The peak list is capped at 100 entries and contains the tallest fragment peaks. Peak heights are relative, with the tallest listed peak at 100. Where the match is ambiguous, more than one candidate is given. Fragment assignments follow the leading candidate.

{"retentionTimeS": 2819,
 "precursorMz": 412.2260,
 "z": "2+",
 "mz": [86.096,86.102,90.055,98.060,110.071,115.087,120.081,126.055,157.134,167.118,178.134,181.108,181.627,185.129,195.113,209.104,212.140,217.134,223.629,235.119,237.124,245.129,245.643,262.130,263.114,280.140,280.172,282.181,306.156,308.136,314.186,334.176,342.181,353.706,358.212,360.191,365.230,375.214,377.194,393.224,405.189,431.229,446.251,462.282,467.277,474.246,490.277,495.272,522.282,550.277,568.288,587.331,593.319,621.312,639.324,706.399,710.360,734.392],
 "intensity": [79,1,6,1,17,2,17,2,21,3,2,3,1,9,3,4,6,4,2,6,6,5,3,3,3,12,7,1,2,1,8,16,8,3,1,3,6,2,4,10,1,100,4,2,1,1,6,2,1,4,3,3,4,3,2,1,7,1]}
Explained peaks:
- 90.055: y1
- 237.124: y2
- 334.176: y3
- 431.229: y4
- 568.288: y5
- 639.324: y6
- 710.360: y7
- 185.129: b2
- 393.224: b4
- 490.277: b5
- 245.643: b5++
- 587.331: b6
- 734.392: b7
- 167.118: b2-H2O
- 375.214: b4-H2O
- 157.134: a2
- 365.230: a4
- 462.282: a5
- 706.399: a7
- 181.108: internal-AH-CO
- 195.113: internal-PP
- 209.104: internal-AH
- 217.134: internal-PF-CO
- 235.119: internal-HP
- 245.129: internal-PF
- 280.140: internal-AAH
- 306.156: internal-AHP
- 342.181: internal-PPF
- 377.194: internal-AAHP
- 86.096: immonium L/I
- 110.071: immonium H
- 120.081: immonium F
Possible sequences:
1. LAAHPPFA, probability 99%
Modifications: none; Intensity explained: 84%; Bonds covered: 7 of 7; Protein: Beta-galactosidase (lacZ, P00722); Protein positions: 28-35; Protein's organism: Escherichia coli; Cleavage: one end was not made by the enzyme; Residues the ladder does not order: none

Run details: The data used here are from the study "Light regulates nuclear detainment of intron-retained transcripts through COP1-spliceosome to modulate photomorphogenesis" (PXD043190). The sample was taken from Arabidopsis thaliana. The sample: genotype: DCS3 overexpression (HA tag); treatment: immunoprecipitation bait DCS3 (HA tag). enzyme=trypsin. Spectra were recorded on Orbitrap Fusion using HCD fragmentation.